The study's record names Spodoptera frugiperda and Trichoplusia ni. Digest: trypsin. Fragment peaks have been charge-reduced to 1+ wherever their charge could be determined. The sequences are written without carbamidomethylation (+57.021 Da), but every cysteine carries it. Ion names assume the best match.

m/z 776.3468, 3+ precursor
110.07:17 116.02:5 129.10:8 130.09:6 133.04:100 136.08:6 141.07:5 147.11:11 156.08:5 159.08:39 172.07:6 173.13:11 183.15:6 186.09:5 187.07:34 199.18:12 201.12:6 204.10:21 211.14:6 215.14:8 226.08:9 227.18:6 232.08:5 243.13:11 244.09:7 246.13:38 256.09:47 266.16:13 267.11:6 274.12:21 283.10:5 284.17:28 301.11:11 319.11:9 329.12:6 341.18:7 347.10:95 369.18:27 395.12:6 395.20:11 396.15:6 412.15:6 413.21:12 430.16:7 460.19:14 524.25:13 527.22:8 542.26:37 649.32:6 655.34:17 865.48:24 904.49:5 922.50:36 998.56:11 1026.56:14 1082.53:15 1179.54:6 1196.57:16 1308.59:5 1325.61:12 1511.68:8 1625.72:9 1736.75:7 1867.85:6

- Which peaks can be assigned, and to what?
  y1 = 147.11 | y2 = 284.17 | y3 = 413.21 | y4 = 542.26 | y5 = 655.34 | y7 = 865.48 | y8 = 922.50 | y9 = 1082.53 | y10 = 1196.57 | y11 = 1325.61 | y13 = 1511.68 | y14 = 1625.72 | y16 = 1867.85 | b2 = 187.07 | b3 = 347.10 | b4 = 460.19 | y1-H2O = 129.10 | y1-NH3 = 130.09 | y2-H2O = 266.16 | y3-H2O = 395.20 | y4-H2O = 524.25 | y8-H2O = 904.49 | y10-NH3 = 1179.54 | y11-NH3 = 1308.59 | y15-H2O = 1736.75 | a2 = 159.08 | a3 = 319.11 | internal NG = 172.07 | internal PL-CO = 183.15 | internal II-CO = 199.18 | internal PL = 211.14 | internal IE-CO = 215.14 | internal EN-H2O = 226.08 | internal II = 227.18 | internal AC = 232.08 | internal IE = 243.13 | internal EN = 244.09 | internal CI-CO = 246.13 | internal EH = 267.11 | internal CI = 274.12 | internal ENG-H2O = 283.10 | internal ENG = 301.11 | internal EEH = 396.15 | internal ENGE = 430.16 | H immonium = 110.07 | C(cam) immonium = 133.04

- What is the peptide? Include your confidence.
  DACIIENGEENCGPLIEEHK
How sure: near certain, 99%

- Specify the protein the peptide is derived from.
  Cytochrome c oxidase copper chaperone (SFRICE_022605, A0A2H1WXW4, Spodoptera frugiperda), residues 41 to 60.

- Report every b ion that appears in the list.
  b2, b3 and b4.

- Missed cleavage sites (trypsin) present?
  Zero missed sites.